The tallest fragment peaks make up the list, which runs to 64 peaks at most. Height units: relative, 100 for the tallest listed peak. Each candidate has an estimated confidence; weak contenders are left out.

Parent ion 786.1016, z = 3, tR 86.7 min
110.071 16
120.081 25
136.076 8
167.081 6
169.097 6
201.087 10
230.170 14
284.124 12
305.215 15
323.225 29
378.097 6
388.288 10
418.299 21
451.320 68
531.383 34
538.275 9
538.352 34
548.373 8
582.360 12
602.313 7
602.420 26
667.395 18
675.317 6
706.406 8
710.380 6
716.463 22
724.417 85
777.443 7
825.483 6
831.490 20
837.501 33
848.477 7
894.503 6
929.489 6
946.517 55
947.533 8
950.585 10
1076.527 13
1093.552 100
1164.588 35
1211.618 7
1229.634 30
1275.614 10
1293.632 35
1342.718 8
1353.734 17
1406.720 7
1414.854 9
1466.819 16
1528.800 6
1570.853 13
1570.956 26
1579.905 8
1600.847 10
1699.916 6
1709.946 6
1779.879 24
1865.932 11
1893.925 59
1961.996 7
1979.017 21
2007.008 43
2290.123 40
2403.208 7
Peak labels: 1093.55 -> b_7; 724.42 -> y_4; 451.32 -> y_1; 946.52 -> b_6; 1293.63 -> b_9; 1164.59 -> b_8; 538.35 -> y_2; 531.38 -> b_2; 837.50 -> y_5; 1229.63 -> b_9-64; 602.42 -> b_3; 716.46 -> b_4; 418.30 -> b_1; 831.49 -> b_5; 667.40 -> y_3; 305.22 -> whole tag; 1076.53 -> b_7-17; 201.09 -> internal AE; 950.59 -> y_6; 1275.61 -> b_9-18; 1342.72 -> b_10-64; 706.41 -> y_4-18; 1406.72 -> b_10; 378.10 -> internal DDM(ox); 929.49 -> b_6-17
Sequence: (tmtpro)-LIANDDM(ox)AELLLGESK(tmtpro)
Confidence: confident
Other possibilities: none found
Molecular formula: C90[13C]14H176N20[15N]4O34S
Theoretical neutral mass: 2355.2853 Da
Mass error: -1.0 ppm
Bond coverage: 15 of 15
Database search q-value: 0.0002
Source protein: Tetratricopeptide repeat protein 7B (Ttc7b, A0A8I6A7F1)
Location: 37-52
Species: Rattus norvegicus
Measured neutral mass: 2355.283 Da
Stretches of unproven order: none

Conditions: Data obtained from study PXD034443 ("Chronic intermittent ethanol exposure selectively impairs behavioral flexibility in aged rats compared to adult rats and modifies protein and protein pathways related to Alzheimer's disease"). Source species: Rattus norvegicus. Sample conditions: material: hippocampus; time: young adult (8 weeks old at start); tmt mix: ethanol gavage and water gavage rats; fraction: 22. Cleaved with trypsin. Source instrument: Q Exactive HF.